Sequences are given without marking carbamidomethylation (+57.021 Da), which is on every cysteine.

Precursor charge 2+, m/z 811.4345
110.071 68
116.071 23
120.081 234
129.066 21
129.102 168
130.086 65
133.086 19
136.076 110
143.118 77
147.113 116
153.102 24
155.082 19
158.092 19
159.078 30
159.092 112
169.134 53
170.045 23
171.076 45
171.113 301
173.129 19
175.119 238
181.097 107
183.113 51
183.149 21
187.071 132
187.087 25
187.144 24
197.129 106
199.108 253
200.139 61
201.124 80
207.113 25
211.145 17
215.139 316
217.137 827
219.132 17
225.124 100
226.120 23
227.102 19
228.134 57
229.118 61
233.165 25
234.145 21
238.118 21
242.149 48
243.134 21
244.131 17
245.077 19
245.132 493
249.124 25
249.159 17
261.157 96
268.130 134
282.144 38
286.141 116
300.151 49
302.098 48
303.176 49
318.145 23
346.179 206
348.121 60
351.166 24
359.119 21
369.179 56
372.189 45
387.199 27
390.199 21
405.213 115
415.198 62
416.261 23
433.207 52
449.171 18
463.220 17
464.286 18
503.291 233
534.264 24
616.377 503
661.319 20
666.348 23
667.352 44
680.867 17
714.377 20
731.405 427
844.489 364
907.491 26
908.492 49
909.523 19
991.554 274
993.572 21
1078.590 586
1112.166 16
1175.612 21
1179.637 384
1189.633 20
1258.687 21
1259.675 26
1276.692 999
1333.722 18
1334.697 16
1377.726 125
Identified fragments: y1 = 175.119, y2 = 303.176, y3 = 416.261, y4 = 503.291, y5 = 616.377, y6 = 731.405, y7 = 844.489, y8 = 991.554, y9 = 1078.590, y10 = 1179.637, y11 = 1276.692, y12 = 1377.726, b2 = 245.132, b3 = 346.179, y1-NH3 = 158.092, y6-NH3 = 714.377, y11-H2O = 1258.687, a2 = 217.137, int(TP-CO) = 171.113, int(LS-CO) = 173.129, int(TP-H2O) = 181.097, int(LS-H2O) = 183.113, int(LT-CO) = 187.144, int(LT-H2O) = 197.129, int(TP) = 199.108, int(LS) = 201.124, int(LT) = 215.139, int(ID) = 229.118, int(LQ) = 242.149, int(PTS-H2O) = 268.130, int(PTS) = 286.141, int(PTSF) = 433.207, int(SFID) = 463.220, int(PTSFID) = 661.319, immonium F = 120.081
Call: MLTPTSFIDLSLQR (99%)
Monoisotopic mass: 1620.8545 Da
Error: -0.1 ppm
Share of listed intensity explained: 74%
Backbone bonds with an ion: 12 of 13
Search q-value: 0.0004
Observed mass: 1620.854 Da

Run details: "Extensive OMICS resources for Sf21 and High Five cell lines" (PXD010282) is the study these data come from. Organisms in this study: Spodoptera frugiperda and Trichoplusia ni. enzyme=trypsin. Fragment m/z values are singly charged equivalents where a charge could be assigned, and as recorded otherwise.